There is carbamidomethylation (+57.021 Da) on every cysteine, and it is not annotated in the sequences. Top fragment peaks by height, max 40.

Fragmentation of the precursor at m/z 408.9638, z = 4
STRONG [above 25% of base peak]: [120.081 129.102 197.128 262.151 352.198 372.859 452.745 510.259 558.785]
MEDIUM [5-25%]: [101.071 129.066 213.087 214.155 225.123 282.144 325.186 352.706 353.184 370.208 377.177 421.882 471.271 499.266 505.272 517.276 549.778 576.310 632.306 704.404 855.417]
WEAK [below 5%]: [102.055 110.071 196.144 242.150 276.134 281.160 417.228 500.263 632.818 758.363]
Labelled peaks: 262.151 y2, 377.177 y3, 505.272 y4, 576.310 y5, 704.404 y6, 352.706 y6++, 417.228 y7++, 452.745 y8++, 510.259 y9++, 558.785 y10++, 372.859 y10+++, 421.882 y11+++, 242.150 b2, 370.208 b4, 517.276 b5, 549.778 y10-H2O++, 225.123 b2-NH3, 281.160 b3-H2O, 282.144 b3-NH3, 352.198 b4-H2O, 353.184 b4-NH3, 499.266 b5-H2O, 101.071 a1, 214.155 a2, 129.066 GA internal, 213.087 PD internal, 276.134 GAF internal, 102.055 imm. E, 120.081 imm. F
Best hit: QIGAFPDAEKAKDSR
Confidence in the match: confident, 99%
Competing matches: none close
Elemental formula: C70H113N21O24; Error: -0.4 ppm; Explained intensity: 85%; Backbone bonds with an ion: 11 of 14; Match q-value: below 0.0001; Precursor neutral mass: 1631.826 Da; Order not shown by the fragments: Q1-I2, G3-A4, S14-R15

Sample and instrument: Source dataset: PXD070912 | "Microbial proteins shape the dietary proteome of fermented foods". Sample conditions: material: tempeh; extract: SDS lysate, S-Trap tryptic peptides. The sample was digested using trypsin. For these measurements the instrument was Orbitrap Exploris 480 and fragmentation was done by HCD.